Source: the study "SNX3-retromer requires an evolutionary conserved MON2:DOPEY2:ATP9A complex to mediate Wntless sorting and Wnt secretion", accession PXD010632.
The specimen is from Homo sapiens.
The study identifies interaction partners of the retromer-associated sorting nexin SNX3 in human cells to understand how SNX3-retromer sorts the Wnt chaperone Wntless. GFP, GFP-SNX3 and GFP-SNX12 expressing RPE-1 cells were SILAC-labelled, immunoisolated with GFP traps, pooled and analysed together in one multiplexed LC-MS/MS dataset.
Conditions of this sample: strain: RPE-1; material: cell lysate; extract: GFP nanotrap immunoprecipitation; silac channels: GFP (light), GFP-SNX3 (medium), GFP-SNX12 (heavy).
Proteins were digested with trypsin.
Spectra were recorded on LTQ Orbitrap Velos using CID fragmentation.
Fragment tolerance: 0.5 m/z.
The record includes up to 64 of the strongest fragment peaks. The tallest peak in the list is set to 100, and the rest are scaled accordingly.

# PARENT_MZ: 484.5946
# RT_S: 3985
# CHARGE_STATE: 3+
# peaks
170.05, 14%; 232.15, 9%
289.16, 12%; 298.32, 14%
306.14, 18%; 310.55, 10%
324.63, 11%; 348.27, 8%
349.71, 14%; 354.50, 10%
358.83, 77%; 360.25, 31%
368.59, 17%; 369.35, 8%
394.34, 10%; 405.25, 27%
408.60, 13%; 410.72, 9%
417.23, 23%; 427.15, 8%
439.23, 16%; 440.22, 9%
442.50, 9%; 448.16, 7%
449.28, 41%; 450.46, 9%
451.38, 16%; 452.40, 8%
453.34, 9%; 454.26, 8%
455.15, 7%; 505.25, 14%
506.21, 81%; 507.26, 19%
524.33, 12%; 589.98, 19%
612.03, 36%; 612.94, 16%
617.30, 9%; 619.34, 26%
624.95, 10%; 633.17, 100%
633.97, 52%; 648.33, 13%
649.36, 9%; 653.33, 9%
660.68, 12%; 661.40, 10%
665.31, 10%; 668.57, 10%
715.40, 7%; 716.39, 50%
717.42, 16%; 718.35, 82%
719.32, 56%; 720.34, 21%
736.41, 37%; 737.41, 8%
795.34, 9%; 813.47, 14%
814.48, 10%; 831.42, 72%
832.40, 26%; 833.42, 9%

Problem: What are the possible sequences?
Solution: DSRFLTINIMNK (0.99)

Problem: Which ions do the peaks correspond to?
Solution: 506.21 (b(4)+), 619.34 (y(5)+ or b(5)+), 417.23 (y(7)++ or b(7)++), 507.26 (b(4)+ M+1), 505.25 (y(4)+), 833.42 (y(7)+ or b(7)+), 653.33 (b(11)++), 715.40 (y(6)-NH3+)

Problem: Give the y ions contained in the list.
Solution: y4.

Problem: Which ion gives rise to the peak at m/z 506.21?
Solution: mz=506.21; ion=b(4)+; description=the first 4 residues (DSRF), charge 1+